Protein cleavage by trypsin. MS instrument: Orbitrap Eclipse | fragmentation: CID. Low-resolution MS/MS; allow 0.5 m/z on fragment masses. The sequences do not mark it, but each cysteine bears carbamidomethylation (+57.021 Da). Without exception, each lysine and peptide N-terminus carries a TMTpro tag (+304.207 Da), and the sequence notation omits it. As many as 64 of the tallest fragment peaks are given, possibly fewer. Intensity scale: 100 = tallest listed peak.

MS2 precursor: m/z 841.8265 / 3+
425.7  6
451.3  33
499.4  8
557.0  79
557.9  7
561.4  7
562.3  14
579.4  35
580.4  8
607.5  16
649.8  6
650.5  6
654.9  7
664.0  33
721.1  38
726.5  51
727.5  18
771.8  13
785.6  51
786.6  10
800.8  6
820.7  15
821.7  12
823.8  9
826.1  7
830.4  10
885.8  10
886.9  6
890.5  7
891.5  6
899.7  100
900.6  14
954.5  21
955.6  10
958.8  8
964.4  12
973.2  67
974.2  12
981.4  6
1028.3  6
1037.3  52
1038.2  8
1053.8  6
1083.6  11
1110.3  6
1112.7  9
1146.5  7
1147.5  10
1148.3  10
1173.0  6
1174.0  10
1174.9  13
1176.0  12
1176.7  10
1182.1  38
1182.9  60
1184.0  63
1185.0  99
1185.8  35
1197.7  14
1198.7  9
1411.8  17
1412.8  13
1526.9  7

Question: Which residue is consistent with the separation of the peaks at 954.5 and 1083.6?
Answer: Gap of 129.1 observed, consistent with residue mass 129.0 for glutamate (E).

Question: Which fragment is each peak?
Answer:
425.7	b2^2
451.3	y1
499.4	b3^2
557.0	b4^2
561.4	y2-H2O
562.3	y2-NH3
579.4	y2
580.4	y2 iso1
607.5	b5^2
654.9	b6-H2O^2
664.0	b6^2
721.1	b7^2
726.5	y3
727.5	y3 iso1
785.6	b8^2
890.5	b10-H2O^2
899.7	b10^2
954.5	y5
955.6	y5 iso1
973.2	b11^2
1037.3	b12^2
1083.6	y6
1112.7	b4
1197.7	y7
1198.7	y7 iso1
1411.8	y9
1412.8	y9 iso1
1526.9	y10

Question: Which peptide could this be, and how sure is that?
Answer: KLFDTLNEDLFQK (confidence 99%)